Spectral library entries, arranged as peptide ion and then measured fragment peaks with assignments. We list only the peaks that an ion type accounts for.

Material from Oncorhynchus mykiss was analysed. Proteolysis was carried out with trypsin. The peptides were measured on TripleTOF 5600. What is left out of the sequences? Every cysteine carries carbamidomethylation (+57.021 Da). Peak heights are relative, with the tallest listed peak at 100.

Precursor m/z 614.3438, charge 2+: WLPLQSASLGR
m=272.179;h=33 a2
m=300.171;h=7 b2
m=339.200;h=11 internal PLQ
m=432.251;h=9 y4
m=464.761;h=33 y9^2+
m=572.323;h=7 y6-H2O
m=590.330;h=23 y6
m=605.833;h=4 parent-NH3^2+
m=718.378;h=36 y7
m=831.452;h=15 y8
m=928.513;h=100 y9
m=1041.603;h=6 y10
Estimated probability: 0.99

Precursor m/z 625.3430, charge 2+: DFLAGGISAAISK
m=201.122;h=5 internal IS
m=234.146;h=11 y2
m=235.107;h=91 a2
m=263.103;h=74 b2
m=347.226;h=11 y3
m=376.187;h=43 b3
m=418.267;h=12 y4
m=447.220;h=8 b4
m=489.302;h=6 y5
m=561.264;h=9 b6
m=576.338;h=17 y6
m=689.410;h=13 y7
m=746.443;h=18 y8
m=803.458;h=97 y9
m=874.499;h=100 y10
Estimated probability: 0.99